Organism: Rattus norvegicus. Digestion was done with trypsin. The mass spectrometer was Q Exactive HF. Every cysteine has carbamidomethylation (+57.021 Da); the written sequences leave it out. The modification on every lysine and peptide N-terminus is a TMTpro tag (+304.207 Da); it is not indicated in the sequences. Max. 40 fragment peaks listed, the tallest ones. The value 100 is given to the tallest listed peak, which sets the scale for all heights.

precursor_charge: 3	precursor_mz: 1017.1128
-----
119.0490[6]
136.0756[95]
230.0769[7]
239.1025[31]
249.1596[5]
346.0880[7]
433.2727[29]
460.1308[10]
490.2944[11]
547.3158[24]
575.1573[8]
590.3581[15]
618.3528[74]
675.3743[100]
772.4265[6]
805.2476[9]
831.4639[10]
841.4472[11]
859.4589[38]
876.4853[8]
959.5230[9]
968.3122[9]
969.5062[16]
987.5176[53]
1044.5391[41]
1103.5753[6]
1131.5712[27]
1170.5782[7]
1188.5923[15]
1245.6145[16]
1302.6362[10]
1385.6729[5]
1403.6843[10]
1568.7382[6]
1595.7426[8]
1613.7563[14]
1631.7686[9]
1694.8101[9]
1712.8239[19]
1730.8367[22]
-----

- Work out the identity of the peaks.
  675.3743 b5+, 136.0756 imm. Y, 618.3528 b4+, 987.5176 b8+, 1044.5391 b9+, 859.4589 b7+, 239.1025 y2+, 433.2727 b1+, 1131.5712 b10+, 547.3158 b3+, 1730.8367 b18+, 1712.8239 b18-H2O+, 1245.6145 b12+, 969.5062 b8-H2O+, 1188.5923 b11+, 590.3581 a4+, 1613.7563 b17-H2O+, 841.4472 b7-H2O+, 490.2944 b2+, 1302.6362 b13+, 831.4639 a7+, 460.1308 internal DNDD, 1403.6843 b14+, 1631.7686 b17+, 959.5230 a8+, 1170.5782 b11-H2O+, 346.0880 internal DDD, 230.0769 internal DN, 772.4265 b6+, 1103.5753 a10+, 1385.6729 b14-H2O+

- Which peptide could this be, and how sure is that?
  QGGAGPSQGSGGGTGGNVYTEDNDDDLYG
Confidence: confident